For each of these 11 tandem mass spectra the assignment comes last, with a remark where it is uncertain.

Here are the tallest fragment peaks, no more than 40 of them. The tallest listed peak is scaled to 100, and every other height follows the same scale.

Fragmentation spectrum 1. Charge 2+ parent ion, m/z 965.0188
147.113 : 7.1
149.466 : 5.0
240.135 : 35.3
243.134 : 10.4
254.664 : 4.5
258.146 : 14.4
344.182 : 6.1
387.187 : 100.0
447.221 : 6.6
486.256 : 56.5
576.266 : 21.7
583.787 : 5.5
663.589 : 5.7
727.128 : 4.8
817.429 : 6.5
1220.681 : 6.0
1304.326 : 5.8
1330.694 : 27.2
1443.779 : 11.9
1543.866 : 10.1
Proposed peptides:
1) [Carbamyl]-TIEVLNSIAQKIEGNEK - 90%
Calculated mass: 1928.0215 Da
Precursor mass error: +0.8 ppm
Observed mass: 1928.023 Da
Order taken from the database: T1-I2, N6-Q10, K11-I12, G14-E16
Matched peaks: {"b3": 387.19, "b4": 486.26, "b2-H2O": 240.14, "y12": 1330.69, "y5": 576.27, "b2": 258.15, "y13": 1443.78, "internal IE": 243.13, "y1": 147.11, "y4": 447.22, "y7": 817.43}

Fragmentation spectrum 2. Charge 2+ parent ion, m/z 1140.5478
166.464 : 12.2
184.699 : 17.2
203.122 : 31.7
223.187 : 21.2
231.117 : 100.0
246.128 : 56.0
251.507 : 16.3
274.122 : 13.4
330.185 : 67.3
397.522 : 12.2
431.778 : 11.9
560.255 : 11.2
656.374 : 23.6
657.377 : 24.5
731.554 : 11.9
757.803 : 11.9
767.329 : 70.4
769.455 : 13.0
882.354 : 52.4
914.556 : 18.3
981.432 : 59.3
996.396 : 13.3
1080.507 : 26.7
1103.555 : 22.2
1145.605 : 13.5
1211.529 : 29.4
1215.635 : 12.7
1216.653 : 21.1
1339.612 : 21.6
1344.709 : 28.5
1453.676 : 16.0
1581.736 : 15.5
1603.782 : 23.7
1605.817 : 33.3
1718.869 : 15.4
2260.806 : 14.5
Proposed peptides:
1) VMVLQQELQMVVDSGGDFER - 90%
Calculated mass: 2279.0926 Da
Precursor mass error: -5.1 ppm
Observed mass: 2279.081 Da
Order taken from the database: V1-M2, L4-Q6, E7-L8, S14-R20
Matched peaks: {"b2": 231.12, "y7": 767.33, "b3": 330.19, "y9": 981.43, "y8": 882.35, "a2": 203.12, "y11": 1211.53, "y10": 1080.51, "y12": 1339.61, "y14": 1581.74}

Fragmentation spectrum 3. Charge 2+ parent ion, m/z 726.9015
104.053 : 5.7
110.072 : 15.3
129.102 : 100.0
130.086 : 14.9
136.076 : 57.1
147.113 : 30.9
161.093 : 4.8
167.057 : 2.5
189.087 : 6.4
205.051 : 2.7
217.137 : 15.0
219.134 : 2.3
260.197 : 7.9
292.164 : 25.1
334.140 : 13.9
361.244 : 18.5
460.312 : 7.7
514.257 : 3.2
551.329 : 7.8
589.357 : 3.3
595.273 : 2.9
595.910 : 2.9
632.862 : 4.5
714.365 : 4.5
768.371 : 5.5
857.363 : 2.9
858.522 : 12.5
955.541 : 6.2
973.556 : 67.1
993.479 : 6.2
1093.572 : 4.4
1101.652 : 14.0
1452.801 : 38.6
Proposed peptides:
1) STYKN[Deamidated]GVLEVTLK - 99%
Calculated mass: 1451.7872 Da
Precursor mass error: +0.9 ppm
Observed mass: 1451.788 Da
Order taken from the database: S1-T2, G6-L8
Matched peaks: {"y1-H2O": 129.10, "y9": 973.56, "immonium Y": 136.08, "p": 1452.80, "y1": 147.11, "internal YK": 292.16, "y3": 361.24, "y1-NH3": 130.09, "y10": 1101.65, "b3-H2O": 334.14, "y8": 858.52, "y2": 260.20, "y10 2+": 551.33, "y4": 460.31, "b2": 189.09, "b9": 993.48, "y9-H2O": 955.54, "a2": 161.09, "y11 2+": 632.86, "y5": 589.36, "b5": 595.27}

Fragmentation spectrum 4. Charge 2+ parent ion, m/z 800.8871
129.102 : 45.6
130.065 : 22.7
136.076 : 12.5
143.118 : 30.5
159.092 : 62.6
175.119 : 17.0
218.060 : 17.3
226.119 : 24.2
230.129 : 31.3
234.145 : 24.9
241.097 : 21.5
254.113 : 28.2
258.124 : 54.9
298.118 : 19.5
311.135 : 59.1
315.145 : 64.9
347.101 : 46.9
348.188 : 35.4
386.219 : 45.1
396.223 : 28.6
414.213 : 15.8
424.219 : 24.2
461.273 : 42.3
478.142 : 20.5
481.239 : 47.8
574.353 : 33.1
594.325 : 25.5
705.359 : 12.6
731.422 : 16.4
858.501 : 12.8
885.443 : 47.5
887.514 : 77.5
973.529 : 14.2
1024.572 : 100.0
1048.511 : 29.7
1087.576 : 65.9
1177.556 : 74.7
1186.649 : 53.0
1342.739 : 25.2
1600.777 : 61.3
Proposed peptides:
1) N[Ammonia-loss]GVGIEYYQLGNYK - 70%
Observed mass: 1599.760 Da
Matched peaks: {"b11": 1177.56, "b4": 311.14, "y4": 481.24, "y7": 885.44, "y1-H2O": 129.10, "y8": 1048.51, "a5": 396.22, "b3": 254.11, "y5": 594.33, "a3": 226.12, "b5": 424.22, "y6-NH3": 705.36, "immonium Y": 136.08}

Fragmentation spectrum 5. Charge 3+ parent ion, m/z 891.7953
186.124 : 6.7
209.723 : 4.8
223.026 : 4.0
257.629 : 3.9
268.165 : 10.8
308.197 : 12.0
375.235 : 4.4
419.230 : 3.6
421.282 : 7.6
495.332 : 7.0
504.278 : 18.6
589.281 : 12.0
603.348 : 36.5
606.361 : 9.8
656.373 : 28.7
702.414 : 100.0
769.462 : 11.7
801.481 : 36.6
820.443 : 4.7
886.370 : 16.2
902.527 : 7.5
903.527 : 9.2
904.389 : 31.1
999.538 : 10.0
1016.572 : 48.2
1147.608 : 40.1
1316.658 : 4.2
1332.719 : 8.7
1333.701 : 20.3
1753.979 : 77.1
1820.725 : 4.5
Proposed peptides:
1) MELGWGTEPPLLGQM[Oxidation]NTVVVEVTR at M+1 - 55%
2) M[Oxidation]ELGWGTEPPLLGQMNTVVVEVTR at M+1 - 15%
3) MELGWGTEP[Oxidation]PLLGQMNTVVVEVTR at M+1 - 10%
4) MELGWGTEPP[Oxidation]LLGQMNTVVVEVTR at M+1 - 10%
Observed mass: 2672.364 Da (M+1 peak)
Matched peaks for the leading candidate: {"y6": 702.41, "y9": 1016.57, "y7": 801.48, "y5": 603.35, "b8": 904.39, "y4": 504.28, "b8-H2O": 886.37, "internal PPL": 308.20, "y9-NH3": 999.54, "internal PPLLGQ": 606.36, "y8 isotope": 903.53, "internal PPLL": 421.28, "y8": 902.53, "y3": 375.24}

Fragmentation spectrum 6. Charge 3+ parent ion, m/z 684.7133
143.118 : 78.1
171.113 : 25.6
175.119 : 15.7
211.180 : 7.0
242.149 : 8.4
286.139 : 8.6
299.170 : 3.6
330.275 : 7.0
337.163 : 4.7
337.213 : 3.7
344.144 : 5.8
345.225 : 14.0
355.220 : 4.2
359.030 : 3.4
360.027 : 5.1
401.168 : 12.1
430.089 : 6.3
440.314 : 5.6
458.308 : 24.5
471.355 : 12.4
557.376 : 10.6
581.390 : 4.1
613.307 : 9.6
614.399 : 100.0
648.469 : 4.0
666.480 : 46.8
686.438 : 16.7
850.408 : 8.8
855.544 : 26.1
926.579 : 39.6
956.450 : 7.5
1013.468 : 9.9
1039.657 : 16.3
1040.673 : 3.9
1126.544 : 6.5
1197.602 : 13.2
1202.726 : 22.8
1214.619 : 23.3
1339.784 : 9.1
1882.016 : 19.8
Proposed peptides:
1) GIDDIAQHYLAK[Acetyl]AGVLAVR - 90%
Calculated mass: 2051.1164 Da
Precursor mass error: +0.8 ppm
Observed mass: 2051.118 Da
Order taken from the database: G1-I2, I5-Q7, K12-A13, A17-V18
Matched peaks: {"y6": 614.40, "a2": 143.12, "y9": 926.58, "y8": 855.54, "b2": 171.11, "y4": 458.31, "y11": 1202.73, "y17": 1882.02, "y10": 1039.66, "y1": 175.12, "y3": 345.23, "b11": 1197.60, "b4": 401.17, "y5": 557.38, "b9": 1013.47, "y12": 1339.78, "b8": 850.41, "b3": 286.14, "internal AK[Acetyl]": 242.15, "b10": 1126.54, "internal IDD": 344.14, "internal AQH": 337.16, "internal K[Acetyl]AG": 299.17}

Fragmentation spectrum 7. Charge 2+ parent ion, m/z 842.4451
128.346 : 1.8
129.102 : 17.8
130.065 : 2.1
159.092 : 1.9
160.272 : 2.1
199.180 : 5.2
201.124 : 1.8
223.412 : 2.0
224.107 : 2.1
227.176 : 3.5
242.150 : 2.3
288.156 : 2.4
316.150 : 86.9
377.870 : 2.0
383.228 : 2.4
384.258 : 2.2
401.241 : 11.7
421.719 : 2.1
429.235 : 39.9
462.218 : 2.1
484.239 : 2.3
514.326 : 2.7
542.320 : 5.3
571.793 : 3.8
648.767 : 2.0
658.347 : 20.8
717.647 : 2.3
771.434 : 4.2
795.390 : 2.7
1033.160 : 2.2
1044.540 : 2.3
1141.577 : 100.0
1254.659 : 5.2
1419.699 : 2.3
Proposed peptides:
1) SDIILPSADLPVDEAK at M+1 - 90%
Calculated mass: 1681.8774 Da
Observed mass: 1682.876 Da (M+1 peak)
Order taken from the database: S1-I3, S7-D9, P11-V12, D13-K16
Matched peaks: {"y11": 1141.58, "b3": 316.15, "b4": 429.24, "y6": 658.35, "y1-H2O": 129.10, "a4": 401.24, "b5": 542.32, "internal II-CO": 199.18, "y12": 1254.66, "y7": 771.43, "internal II": 227.18, "a5": 514.33, "a3": 288.16, "internal PSADL": 484.24, "y10": 1044.54, "y4": 462.22, "y2-NH3": 201.12}

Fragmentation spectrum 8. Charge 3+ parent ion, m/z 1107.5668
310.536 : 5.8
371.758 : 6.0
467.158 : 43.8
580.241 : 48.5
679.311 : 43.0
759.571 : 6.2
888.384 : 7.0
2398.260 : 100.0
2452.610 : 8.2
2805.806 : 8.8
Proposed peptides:
1) [Carbamyl]-MEYLVMLPGPTNVPNRVMNAMLAPVINHR - 40%
Observed mass: 3319.679 Da
Matched peaks: {"y22": 2398.26, "b4": 580.24, "b3": 467.16, "b5": 679.31}

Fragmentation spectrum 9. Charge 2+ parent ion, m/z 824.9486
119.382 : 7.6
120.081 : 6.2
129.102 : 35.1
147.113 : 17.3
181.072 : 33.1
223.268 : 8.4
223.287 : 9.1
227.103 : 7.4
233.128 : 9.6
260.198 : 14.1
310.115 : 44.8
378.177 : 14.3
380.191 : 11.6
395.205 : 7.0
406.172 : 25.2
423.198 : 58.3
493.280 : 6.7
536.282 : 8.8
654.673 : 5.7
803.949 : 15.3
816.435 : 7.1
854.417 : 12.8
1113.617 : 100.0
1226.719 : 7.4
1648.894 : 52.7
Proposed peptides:
1) [Carbamyl]-HEILPKAEAEEVLK - 40%
Observed mass: 1647.883 Da
Matched peaks: {"y10": 1113.62, "b3": 423.20, "p": 1648.89, "b2": 310.12, "y1-H2O": 129.10, "b1": 181.07, "y1": 147.11, "y2": 260.20, "b4": 536.28, "p-NH3 2+": 816.44, "a3": 395.21}

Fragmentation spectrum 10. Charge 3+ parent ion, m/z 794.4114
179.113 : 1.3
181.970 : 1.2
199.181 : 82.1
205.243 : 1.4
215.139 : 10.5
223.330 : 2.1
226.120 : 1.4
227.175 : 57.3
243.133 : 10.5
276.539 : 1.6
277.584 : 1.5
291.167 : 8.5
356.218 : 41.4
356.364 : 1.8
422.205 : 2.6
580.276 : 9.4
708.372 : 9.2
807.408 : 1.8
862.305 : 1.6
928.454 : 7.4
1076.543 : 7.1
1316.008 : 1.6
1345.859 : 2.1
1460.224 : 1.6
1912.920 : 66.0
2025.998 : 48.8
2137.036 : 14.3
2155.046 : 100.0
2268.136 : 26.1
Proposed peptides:
1) ILEIGQNGIRTEFSN[Deamidated]KGTMSGK - 65%
2) ILEIGQN[Deamidated]GIRTEFSNKGTMSGK - 15%
Observed mass: 2380.212 Da
Matched peaks for the leading candidate: {"y20": 2155.05, "a2": 199.18, "y18": 1912.92, "b2": 227.18, "y19": 2026.00, "b3": 356.22, "y21": 2268.14, "y20-H2O": 2137.04, "internal LE": 243.13, "internal LE-CO": 215.14, "y6": 580.28, "y7": 708.37, "y3": 291.17, "y17 2+": 928.45, "y4": 422.21, "y15 2+": 807.41}

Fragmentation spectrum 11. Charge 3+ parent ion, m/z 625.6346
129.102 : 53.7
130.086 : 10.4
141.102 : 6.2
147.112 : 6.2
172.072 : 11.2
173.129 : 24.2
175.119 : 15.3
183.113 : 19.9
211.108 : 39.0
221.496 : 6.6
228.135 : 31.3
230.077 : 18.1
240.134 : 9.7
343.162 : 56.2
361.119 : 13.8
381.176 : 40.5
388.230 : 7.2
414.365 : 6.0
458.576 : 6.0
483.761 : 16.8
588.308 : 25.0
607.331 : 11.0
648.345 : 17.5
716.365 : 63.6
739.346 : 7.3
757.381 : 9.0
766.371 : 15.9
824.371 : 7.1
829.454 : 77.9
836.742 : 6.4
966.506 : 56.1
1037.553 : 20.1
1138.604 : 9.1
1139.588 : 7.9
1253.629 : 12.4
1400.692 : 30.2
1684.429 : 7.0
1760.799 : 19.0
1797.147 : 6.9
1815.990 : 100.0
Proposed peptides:
1) INDMFDTAHIQAEVNR at M+1 - 99%
Calculated mass: 1872.8788 Da
Observed mass: 1873.882 Da (M+1 peak)
Order taken from the database: A12-E13, V14-N15
Matched peaks: {"y7": 829.45, "y6": 716.37, "b3": 343.16, "y8": 966.51, "b2-NH3": 211.11, "b2": 228.14, "y12": 1400.69, "y5": 588.31, "y9": 1037.55, "y15": 1760.80, "internal ND": 230.08, "y8 2+": 483.76, "y13 2+": 766.37, "y1": 175.12, "internal NDM": 361.12, "y11": 1253.63, "y10": 1138.60, "y3": 388.23}

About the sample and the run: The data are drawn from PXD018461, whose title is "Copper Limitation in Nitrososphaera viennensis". The sample is from Nitrososphaera viennensis EN76. The study examines how the soil ammonia-oxidizing archaeon Nitrososphaera viennensis responds to copper limitation induced by the chelator TETA. Transcriptomics compared copper-limited and copper-replete cultures. Proteomics covered only two copper-limited cultures harvested on day 13, with no control proteomes. Peptides were produced with trypsin as the protease. Mass spectrometer: Q Exactive Plus. Peaks come from MaxQuant's processed lists, in which most multiply charged fragments are given as 1+.